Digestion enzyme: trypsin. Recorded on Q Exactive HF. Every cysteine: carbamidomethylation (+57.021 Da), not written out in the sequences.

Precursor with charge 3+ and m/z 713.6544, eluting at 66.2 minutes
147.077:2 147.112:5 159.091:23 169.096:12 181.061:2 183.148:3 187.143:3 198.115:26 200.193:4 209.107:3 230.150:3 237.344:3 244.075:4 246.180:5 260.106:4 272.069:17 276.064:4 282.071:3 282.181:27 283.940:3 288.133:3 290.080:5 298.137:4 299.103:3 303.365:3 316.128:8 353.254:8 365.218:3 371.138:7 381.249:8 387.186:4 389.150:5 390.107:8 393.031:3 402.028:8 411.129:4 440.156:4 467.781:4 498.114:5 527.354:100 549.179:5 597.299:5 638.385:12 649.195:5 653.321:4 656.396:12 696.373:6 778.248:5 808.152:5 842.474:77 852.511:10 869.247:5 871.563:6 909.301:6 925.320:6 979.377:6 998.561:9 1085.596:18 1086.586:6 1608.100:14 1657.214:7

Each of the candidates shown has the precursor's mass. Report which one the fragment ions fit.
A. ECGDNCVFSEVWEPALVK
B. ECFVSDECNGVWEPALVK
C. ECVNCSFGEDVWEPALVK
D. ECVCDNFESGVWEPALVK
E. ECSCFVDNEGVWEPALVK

D, namely ECVCDNFESGVWEPALVK. Matched b and y fragment ions: 6 for A, 7 for B, 7 for C, 12 for D and 7 for E.

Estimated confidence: 99%
Marked peaks:
- y1 +K, 147.11
- y2 +V, 246.18
- y5 +PAL, 527.35
- y6 +E, 656.40
- y7 +W, 842.47
- y9 +GV, 998.56
- y10 +S, 1085.60
- b2 +EC, 290.08
- b3 +V, 389.15
- b4 +C, 549.18
- b6 +DN, 778.25
- b7 +F, 925.32
- y6-H2O, 638.39
- b2-H2O, 272.07
- b3-H2O, 371.14
- internal-PA, 169.10
- internal-CV, 260.11
- internal-CD, 276.06
- internal-PAL, 282.18
- internal-WE-CO, 288.13
- internal-EPA, 298.14
- internal-WE, 316.13
- internal-PALV, 381.25
- internal-CDN, 390.11
- immonium W, 159.09